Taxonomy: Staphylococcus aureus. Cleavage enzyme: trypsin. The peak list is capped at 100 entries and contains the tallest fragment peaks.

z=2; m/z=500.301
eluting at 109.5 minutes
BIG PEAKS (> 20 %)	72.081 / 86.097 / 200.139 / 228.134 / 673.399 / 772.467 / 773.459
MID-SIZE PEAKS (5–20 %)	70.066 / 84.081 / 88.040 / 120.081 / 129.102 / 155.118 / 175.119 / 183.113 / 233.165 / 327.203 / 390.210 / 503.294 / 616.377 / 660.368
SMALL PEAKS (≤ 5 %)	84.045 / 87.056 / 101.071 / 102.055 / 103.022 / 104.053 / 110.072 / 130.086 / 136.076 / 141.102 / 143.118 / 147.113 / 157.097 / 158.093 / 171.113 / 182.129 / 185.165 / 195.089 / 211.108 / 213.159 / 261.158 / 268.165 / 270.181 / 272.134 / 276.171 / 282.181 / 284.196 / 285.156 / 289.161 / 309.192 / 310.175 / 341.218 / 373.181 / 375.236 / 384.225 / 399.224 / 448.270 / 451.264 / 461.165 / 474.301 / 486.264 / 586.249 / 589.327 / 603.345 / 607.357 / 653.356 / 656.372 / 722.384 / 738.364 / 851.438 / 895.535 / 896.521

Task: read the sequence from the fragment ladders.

With m/z 500.301 and charge 2+, the precursor has a neutral mass of 998.587 Da.

Reading the y ions from the C-terminus, with water plus a proton (19.018) as the start:
y1 175.119: +156.101 = R
y2 289.161: +114.042 = N
y3 390.210: +101.049 = T
y4 503.294: +113.084 = L/I
y5 616.377: +113.083 = L/I
y6 673.399: +57.022 = G
y7 772.467: +99.068 = V
What remains between the final y ion and the whole peptide (MH+)? 227.13 = perhaps A + R, or L/I + N, or Q + V (order unknown)

Start at 1.007 (a proton) and follow the b series from the N-terminus:
b2 228.134: +227.127 = perhaps A + R, or L/I + N, or Q + V (order unknown)
b3 327.203: +99.069 = V
b4 384.225: +57.022 = G

Together the steps give [227.127]VGLLTNR, with each open stretch written as its mass. L is written for L/I.

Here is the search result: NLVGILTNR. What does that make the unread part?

Gap 227.127 -> NL (227.127)
Whole peptide: calculated 998.587 Da, measured 998.587.

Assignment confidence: confident
What each peak is:
Imm-V 72.08
Imm-L/I 86.10
a1 87.06
int VG-CO 129.10
int GI-CO 143.12
int VG 157.10
y1-NH3 158.09
int GI 171.11
y1 175.12
int LV-CO 185.17
a2 200.14
b2-NH3 211.11
int LV 213.16
b2 228.13
int LVG 270.18
y2-NH3 272.13
int GIL 284.20
y2 289.16
b3-H2O 309.19
b3-NH3 310.18
b3 327.20
y3-NH3 373.18
b4 384.23
y3 390.21
y4-NH3 486.26
y4 503.29
y5 616.38
y6-NH3 656.37
y6 673.40
y7 772.47